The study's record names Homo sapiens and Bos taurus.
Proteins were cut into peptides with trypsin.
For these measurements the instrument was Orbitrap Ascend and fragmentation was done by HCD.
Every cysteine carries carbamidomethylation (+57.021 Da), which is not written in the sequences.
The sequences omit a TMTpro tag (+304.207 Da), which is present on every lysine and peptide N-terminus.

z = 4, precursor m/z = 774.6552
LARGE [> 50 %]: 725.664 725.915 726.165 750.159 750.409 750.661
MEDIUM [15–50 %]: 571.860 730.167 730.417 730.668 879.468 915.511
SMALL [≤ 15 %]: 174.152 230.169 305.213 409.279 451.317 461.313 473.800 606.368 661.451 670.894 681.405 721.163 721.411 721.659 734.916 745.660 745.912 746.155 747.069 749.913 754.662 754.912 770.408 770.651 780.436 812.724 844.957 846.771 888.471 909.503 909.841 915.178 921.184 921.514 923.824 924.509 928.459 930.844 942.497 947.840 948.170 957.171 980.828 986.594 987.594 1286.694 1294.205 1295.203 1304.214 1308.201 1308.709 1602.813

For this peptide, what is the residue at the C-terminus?
The residue is lysine (K).

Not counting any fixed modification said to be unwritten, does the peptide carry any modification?
Yes. On the peptide: phosphorylation on S8 and phosphorylation on S10.

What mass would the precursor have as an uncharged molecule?
In daltons, 3094.592, from (m/z − 1.00728) × 4.

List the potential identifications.
RPNKQEES(+79.97)ES(+79.97)PVERPLK (very high)

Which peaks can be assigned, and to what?
whole tag at 305.21, y4²⁺ at 409.28, y1 at 451.32, b1 at 461.31, y5²⁺ at 473.80, y7²⁺ at 571.86, y8-H3PO4²⁺ at 606.37, y3 at 661.45, y9-H3PO4²⁺ at 670.89, b6²⁺ at 681.41, precursor-H3PO4⁴⁺ at 750.16, precursor-H3PO4⁴⁺ M+1 at 750.41, precursor-H3PO4⁴⁺ M+2 at 750.66, b8-H3PO4²⁺ at 780.44, b9-H3PO4²⁺ at 844.96, b10-H3PO4²⁺ at 928.46

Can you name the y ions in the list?
y1, y3, y4, y5 and y7.